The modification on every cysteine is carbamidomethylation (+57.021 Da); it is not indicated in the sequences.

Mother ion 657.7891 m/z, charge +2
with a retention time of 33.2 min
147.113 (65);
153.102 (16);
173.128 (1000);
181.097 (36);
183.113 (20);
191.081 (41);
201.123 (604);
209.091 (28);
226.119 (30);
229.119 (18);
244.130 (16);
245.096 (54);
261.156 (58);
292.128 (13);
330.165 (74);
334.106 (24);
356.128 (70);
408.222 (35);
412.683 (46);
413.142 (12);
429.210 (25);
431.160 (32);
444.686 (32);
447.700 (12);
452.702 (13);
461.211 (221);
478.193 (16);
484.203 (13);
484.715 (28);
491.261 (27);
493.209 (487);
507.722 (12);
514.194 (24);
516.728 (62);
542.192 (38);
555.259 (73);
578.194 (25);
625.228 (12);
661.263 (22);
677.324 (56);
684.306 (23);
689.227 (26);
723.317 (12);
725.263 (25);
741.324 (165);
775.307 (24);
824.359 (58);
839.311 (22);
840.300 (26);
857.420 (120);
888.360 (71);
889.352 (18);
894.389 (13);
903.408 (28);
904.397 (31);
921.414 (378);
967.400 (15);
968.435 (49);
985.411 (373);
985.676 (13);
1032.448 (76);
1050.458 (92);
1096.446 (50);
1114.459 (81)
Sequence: TVEPM(ox)GEM(ox)FNK (99%)
Modified residues: oxidation on M5 and oxidation on M8 | Formula: C55H87N13O20S2 | Monoisotopic mass: 1313.5632 Da | Precursor mass error: +0.4 ppm | Share of listed intensity explained: 82% | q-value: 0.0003 | Taxon: Mus musculus | Precursor neutral mass: 1313.564 Da | Order not fixed by the main ion series: T1-V2
Fragment annotation:
  147.113 y1
  173.128 a2
  183.113 b2-H2O
  201.123 b2
  229.119 int. VE
  244.130 y2-NH3
  245.096 int. PM(ox)
  261.156 y2
  330.165 b3
  334.106 int. M(ox)GE
  408.222 y3
  412.683 y7-CH4SO^2
  431.160 int. EPM(ox)G
  444.686 y7^2
  461.211 y8-CH4SO^2
  484.203 y8-H2O^2
  491.261 y4-CH4SO
  493.209 y8^2
  555.259 y4
  578.194 int. PM(ox)GEM(ox)
  677.324 y6-CH4SO
  684.306 y5
  723.317 y6-H2O
  725.263 int. PM(ox)GEM(ox)F
  741.324 y6
  824.359 y7-CH4SO
  888.360 y7
  889.352 b8-H2O
  921.414 y8-CH4SO
  967.400 y8-H2O
  985.411 y8
  1050.458 y9-CH4SO
  1096.446 y9-H2O
  1114.459 y9

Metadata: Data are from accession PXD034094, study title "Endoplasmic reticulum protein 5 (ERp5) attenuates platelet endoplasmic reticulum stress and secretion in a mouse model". The material is from Mus musculus. The sample: genotype: wild type; material: platelet releasate; treatment: thrombin 0.5 U/ml; time: 5 min; sex: male. Digestion: trypsin. Measured on Q Exactive HF (HCD).